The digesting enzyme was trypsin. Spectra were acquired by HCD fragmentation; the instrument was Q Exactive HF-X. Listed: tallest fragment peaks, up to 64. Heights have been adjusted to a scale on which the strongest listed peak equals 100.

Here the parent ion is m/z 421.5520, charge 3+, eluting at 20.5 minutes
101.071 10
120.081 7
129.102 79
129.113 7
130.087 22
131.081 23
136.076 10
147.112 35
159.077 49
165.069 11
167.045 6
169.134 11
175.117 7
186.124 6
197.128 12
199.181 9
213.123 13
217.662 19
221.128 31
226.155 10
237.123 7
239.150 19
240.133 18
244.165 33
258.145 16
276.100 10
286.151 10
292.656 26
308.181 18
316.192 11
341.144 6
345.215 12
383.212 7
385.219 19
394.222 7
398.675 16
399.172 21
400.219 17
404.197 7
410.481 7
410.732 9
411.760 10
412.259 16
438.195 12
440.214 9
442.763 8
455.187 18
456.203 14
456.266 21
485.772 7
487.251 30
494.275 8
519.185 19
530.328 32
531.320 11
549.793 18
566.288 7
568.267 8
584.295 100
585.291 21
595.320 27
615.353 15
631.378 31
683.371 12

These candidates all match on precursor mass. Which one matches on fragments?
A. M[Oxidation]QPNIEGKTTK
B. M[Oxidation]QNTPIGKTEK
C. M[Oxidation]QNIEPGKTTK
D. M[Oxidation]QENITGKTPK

D, that is, M[Oxidation]QENITGKTPK. Matching b and y ions: 3 for A, 3 for B, 5 for C and 9 for D.

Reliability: 99%
What each peak is: immonium Q 101.071 | y1-18 129.102 | y1-17 130.087 | y1 147.112 | y2-18 226.155 | y2 244.165 | b2 276.100 | y6^2 316.192 | b3-64 341.144 | y3 345.215 | precursor-64^3 400.219 | b4-64 455.187 | y9^2 494.275 | b4 519.185 | y5 530.328 | y10-17^2 549.793 | b5-64 568.267 | y6 631.378